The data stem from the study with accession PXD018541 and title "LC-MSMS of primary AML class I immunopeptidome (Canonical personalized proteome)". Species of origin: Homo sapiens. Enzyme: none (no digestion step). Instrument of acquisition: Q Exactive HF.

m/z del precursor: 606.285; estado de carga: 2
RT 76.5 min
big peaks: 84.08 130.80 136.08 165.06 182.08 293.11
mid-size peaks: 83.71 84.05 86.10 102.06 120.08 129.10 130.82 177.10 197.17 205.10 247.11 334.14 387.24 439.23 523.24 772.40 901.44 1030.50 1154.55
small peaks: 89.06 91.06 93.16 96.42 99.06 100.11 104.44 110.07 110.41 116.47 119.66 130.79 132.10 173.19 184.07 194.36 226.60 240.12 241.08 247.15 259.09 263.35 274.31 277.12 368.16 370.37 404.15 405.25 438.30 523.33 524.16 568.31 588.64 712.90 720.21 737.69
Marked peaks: y(1) +Y (182.08), b(3) +KYL (405.25), b(4) +Y (568.31), b(6) +GF (772.40), b(7) +E (901.44), b(8) +E (1030.50), y(2)-H2O (293.11), b(3)-H2O (387.24), internal GFE (334.14), internal YGF (368.16), immonium E-H2O (84.05), immonium K-NH3 (84.08), immonium L/I (86.10), immonium E (102.06), immonium F (120.08), immonium Y (136.08)
Likeliest peptide: KYLYGFEEY (prob. 99%)
Chemical formula: C60H78N10O17
Calculated mass: 1210.5546 Da
Share of listed intensity explained: 52%
Order not fixed by the main ion series: K1-L3, G5-F6